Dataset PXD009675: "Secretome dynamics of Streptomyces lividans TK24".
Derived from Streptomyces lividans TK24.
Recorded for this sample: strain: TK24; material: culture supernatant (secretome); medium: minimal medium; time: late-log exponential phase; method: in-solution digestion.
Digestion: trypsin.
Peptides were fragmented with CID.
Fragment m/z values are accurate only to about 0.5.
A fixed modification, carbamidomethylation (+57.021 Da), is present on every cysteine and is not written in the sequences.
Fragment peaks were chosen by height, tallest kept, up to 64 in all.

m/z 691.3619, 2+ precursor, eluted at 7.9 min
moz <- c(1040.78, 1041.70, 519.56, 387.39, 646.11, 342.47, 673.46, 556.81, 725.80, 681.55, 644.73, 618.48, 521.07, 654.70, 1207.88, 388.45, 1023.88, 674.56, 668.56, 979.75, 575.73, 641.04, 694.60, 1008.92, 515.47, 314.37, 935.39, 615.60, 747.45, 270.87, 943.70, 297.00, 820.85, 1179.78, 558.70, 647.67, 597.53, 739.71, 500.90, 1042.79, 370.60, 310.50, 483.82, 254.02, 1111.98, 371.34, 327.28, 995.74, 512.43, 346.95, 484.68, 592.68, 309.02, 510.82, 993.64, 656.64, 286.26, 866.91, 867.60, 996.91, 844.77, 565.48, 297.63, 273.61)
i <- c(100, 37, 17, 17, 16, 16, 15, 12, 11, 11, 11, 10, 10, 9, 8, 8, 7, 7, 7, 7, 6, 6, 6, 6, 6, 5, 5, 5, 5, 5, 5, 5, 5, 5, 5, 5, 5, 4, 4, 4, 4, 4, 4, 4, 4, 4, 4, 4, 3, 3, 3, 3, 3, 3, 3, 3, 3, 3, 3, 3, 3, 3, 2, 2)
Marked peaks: y3 (387.39), y4 (515.47), y8 (943.70), y9 (1040.78), y9++ (521.07), b5 (342.47), b9 (739.71), b10 (867.60), b11 (995.74), b13 (1207.88), y12-H2O++ (618.48), a5 (314.37), a13 (1179.78), b11 isotope (996.91), y9 isotope (1041.70)
Suggested sequence: AGAAAPTAQQKPDR 0.95
Modified residues: none
Formula: C57H96N20O20
Monoisotopic mass: 1380.7110 Da
Intensity explained: 45%
From protein: Secreted protein (SLIV_36430, A0ABN4ELR6)
Protein positions: 237-250
Species: Streptomyces lividans
Observed mass: 1380.709 Da